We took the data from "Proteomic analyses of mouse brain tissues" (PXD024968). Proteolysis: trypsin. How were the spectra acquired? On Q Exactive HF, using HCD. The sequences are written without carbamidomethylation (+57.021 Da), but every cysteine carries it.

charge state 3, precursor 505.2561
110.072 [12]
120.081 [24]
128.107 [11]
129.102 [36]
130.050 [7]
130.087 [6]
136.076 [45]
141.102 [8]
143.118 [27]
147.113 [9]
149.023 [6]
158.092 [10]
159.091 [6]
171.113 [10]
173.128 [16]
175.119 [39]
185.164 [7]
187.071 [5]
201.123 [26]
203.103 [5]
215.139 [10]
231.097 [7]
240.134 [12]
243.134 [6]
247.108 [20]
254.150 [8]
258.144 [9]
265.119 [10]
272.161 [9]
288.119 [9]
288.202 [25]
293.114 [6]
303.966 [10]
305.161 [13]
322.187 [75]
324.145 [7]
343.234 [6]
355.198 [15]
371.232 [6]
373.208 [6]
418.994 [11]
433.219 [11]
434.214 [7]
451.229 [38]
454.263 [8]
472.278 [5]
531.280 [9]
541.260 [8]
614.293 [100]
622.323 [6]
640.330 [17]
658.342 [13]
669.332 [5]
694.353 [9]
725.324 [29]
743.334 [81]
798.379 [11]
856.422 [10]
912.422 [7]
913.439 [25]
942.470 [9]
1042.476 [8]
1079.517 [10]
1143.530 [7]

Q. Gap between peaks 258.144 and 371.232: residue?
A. The residue matching the gap of 113.088 is leucine or isoleucine (L/I), residue mass 113.084.

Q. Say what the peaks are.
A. 175.119 [y1], 322.187 [y2], 451.229 [y3], 614.293 [y4], 743.334 [y5], 856.422 [y6], 913.439 [y7], 1042.476 [y8], 1143.530 [y9], 201.123 [b2], 258.144 [b3], 371.232 [b4], 472.278 [b5], 658.342 [b7], 158.092 [y1-NH3], 305.161 [y2-NH3], 433.219 [y3-H2O], 725.324 [y5-H2O], 240.134 [b3-H2O], 454.263 [b5-H2O], 640.330 [b7-H2O], 173.128 [a2], 343.234 [a4], 143.118 [int GL-CO], 171.113 [int GL], 187.071 [int EG], 203.103 [int TE-CO], 215.139 [int LT], 231.097 [int TE], 243.134 [int LE], 254.150 [int TGL-H2O], 265.119 [int EY-CO], 272.161 [int TGL], 288.119 [int TEG], 293.114 [int EY], 373.208 [int TGLT], 120.081 [imm F], 136.076 [imm Y]

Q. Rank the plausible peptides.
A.
1. VTGLTEGLEYEFR [0.99]

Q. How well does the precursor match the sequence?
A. +0.3 ppm, based on a calculated m/z of 505.2560.

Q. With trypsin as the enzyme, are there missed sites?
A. Zero.

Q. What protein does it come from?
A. Titin (Ttn, A2ASS6), residues 22026 to 22038.

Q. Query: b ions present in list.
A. b2, b3, b4, b5 and b7.